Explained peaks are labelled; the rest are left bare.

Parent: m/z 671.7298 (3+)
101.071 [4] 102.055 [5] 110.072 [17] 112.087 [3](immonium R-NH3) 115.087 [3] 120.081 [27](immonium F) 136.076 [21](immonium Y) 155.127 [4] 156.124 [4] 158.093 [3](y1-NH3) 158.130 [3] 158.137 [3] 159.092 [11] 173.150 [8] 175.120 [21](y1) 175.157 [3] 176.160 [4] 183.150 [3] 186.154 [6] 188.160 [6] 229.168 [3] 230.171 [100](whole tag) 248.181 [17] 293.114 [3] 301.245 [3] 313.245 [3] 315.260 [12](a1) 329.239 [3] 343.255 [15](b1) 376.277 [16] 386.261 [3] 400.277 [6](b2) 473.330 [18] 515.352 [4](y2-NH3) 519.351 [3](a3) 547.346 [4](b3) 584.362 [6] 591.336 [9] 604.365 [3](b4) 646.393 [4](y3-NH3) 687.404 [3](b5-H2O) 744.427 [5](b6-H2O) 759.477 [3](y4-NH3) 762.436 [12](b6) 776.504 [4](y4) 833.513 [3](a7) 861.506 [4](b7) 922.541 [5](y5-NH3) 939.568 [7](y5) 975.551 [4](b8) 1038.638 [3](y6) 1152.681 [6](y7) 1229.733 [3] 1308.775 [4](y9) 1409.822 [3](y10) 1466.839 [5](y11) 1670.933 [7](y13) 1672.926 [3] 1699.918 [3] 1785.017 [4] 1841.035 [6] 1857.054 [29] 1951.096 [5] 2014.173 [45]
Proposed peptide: [TMT6plex]-LGFGTGVNVYLMK[TMT6plex]R
Confidence: 0.99
Explained intensity: 54%
Backbone bonds with an ion: 11 of 13
From protein: Lymphokine-activated killer T-cell-originated protein kinase (PBK, Q96KB5)
Organism: Homo sapiens

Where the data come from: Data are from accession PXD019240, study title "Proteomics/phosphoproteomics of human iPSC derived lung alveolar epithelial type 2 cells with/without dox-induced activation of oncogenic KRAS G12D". Sample: Homo sapiens. Sample details: strain: iPSC line with NKX2-1 GFP and SFTPC tdTomato reporters; material: iPSC-derived alveolar epithelial type 2 cells; genotype: doxycycline-inducible KRAS G12D in AAVS1; extract: whole proteome; tmt mix: doxycycline vs vehicle. Digestion: trypsin. Recorded on Q Exactive HF-X. The peak lists were processed by MaxQuant, which moves fragments of known charge to their 1+ m/z.